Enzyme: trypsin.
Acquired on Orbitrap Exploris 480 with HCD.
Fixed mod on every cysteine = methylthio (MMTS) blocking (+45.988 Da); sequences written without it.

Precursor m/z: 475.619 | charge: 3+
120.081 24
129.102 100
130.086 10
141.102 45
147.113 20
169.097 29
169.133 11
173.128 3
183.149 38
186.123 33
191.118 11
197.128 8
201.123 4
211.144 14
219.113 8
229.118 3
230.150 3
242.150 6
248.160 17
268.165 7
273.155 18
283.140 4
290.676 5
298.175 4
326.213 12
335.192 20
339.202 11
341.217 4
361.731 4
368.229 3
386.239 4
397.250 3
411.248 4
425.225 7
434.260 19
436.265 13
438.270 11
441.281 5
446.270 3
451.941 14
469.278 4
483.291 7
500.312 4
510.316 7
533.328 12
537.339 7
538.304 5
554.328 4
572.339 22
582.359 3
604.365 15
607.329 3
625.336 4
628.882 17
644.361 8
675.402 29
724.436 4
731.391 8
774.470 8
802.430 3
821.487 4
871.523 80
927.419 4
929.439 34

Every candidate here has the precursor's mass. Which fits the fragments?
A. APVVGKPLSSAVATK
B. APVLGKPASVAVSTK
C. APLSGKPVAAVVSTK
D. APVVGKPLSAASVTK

C: APLSGKPVAAVVSTK. b and y ion matches: 5 for A, 11 for B, 17 for C and 6 for D.

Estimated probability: 0.99
Interpreted peaks: y1-H2O (129.102); y1-NH3 (130.086); a2 (141.102); y1 (147.113); b2 (169.097); internal PV-CO (169.133); internal LS-CO (173.128); internal PL-CO (183.149); internal GK (186.123); internal PV (197.128); internal LS (201.123); internal PL (211.144); y2-H2O (230.150); internal VAA (242.150); y2 (248.160); internal PVA (268.165); internal SGK (273.155); internal PLS (298.175); y3 (335.192); internal PVAA (339.202); internal VAAV (341.217); internal LSGK (386.239); b9 2+ (411.248); y4 (434.260); y9 2+ (436.265); internal PVAAV (438.270); y14 3+ (451.941); internal PLSGK (483.291); y10 2+ (500.312); y5 (533.328); internal PVAAVV (537.339); b6 (554.328); y12 2+ (572.339); y6 (604.365); y13 2+ (628.882); y7 (675.402); y8 (774.470); b9 (821.487); y9 (871.523)